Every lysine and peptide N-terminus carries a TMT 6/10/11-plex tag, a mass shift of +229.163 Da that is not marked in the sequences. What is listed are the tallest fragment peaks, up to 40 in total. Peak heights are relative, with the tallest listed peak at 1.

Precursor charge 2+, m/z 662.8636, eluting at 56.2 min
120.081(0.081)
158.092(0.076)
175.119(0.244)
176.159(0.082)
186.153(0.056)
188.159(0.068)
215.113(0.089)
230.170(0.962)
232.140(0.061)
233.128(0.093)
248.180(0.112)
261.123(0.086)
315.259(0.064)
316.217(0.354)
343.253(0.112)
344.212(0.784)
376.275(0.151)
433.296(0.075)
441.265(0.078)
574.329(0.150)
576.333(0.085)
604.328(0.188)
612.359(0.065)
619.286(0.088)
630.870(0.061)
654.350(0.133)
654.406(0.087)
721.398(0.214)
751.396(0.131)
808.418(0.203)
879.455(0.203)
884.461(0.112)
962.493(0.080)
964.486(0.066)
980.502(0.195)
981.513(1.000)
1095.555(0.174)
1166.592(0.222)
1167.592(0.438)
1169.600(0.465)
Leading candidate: NPYFGATIGR (99%)
Mods: only the fixed ones; Chemical formula: C58[13C]4H94N15[15N]O16; Precursor mass error: -0.9 ppm; Order not fixed by the main ion series: none
Assigned peaks: 175.119 -> y1; 232.140 -> y2; 574.329 -> y6; 721.398 -> y7; 884.461 -> y8; 981.513 -> y9; 344.212 -> b1; 441.265 -> b2; 604.328 -> b3; 751.396 -> b4; 808.418 -> b5; 879.455 -> b6; 980.502 -> b7; 158.092 -> y1-NH3; 215.113 -> y2-NH3; 964.486 -> y9-NH3; 962.493 -> b7-H2O; 316.217 -> a1; 576.333 -> a3; 654.350 -> parent-NH3²⁺; 233.128 -> int. PY-CO; 261.123 -> int. PY; 120.081 -> immonium F; 230.170 -> whole tag

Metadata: The sample is from Drosophila melanogaster. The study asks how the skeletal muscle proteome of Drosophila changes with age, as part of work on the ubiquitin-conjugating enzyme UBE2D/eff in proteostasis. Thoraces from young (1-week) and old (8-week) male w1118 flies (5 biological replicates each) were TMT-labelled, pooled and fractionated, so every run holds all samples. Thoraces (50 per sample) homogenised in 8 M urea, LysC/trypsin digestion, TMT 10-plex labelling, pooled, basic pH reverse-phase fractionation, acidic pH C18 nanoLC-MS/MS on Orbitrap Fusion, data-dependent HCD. The proteins had been digested by trypsin. Acquisition details: instrument Orbitrap Fusion, fragmentation HCD.